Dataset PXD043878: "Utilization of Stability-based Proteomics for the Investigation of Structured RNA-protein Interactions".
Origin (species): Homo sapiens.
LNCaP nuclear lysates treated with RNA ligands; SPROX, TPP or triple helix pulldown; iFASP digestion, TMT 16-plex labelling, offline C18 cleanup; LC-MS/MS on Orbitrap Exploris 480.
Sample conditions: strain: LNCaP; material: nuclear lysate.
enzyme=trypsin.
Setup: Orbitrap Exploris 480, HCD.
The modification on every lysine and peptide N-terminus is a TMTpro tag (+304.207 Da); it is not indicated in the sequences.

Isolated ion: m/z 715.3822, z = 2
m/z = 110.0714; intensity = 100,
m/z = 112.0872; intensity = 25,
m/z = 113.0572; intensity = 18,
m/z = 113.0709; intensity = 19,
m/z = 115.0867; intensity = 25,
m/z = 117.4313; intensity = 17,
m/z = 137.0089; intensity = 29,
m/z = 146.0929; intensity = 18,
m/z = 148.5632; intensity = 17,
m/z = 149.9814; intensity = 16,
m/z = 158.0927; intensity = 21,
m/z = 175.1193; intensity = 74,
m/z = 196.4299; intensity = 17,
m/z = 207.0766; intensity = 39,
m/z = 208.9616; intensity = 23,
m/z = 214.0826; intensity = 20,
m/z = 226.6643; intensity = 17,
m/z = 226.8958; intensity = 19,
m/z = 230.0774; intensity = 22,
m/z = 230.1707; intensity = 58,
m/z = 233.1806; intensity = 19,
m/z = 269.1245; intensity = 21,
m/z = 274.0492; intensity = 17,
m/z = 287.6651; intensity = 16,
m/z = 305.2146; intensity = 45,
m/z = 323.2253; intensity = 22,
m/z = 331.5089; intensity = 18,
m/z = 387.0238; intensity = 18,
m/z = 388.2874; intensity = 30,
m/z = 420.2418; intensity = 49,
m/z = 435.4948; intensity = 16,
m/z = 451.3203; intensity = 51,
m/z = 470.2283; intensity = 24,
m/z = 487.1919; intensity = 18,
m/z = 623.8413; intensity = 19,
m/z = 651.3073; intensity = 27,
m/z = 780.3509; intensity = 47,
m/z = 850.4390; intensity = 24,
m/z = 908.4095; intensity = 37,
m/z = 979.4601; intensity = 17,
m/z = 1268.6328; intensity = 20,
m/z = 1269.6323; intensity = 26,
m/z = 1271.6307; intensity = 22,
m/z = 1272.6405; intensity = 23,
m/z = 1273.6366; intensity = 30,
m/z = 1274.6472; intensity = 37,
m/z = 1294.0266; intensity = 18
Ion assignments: 451.3203 y1 | 420.2418 b1 | 780.3509 b4 | 305.2146 intact tag | 908.4095 b5 | 651.3073 b3
Leading candidate: DCQEQAK
ID confidence: very strong
Mods: only the fixed ones
Precursor mass error: -2.1 ppm
Matched intensity: 20%
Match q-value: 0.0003
Taxon: Homo sapiens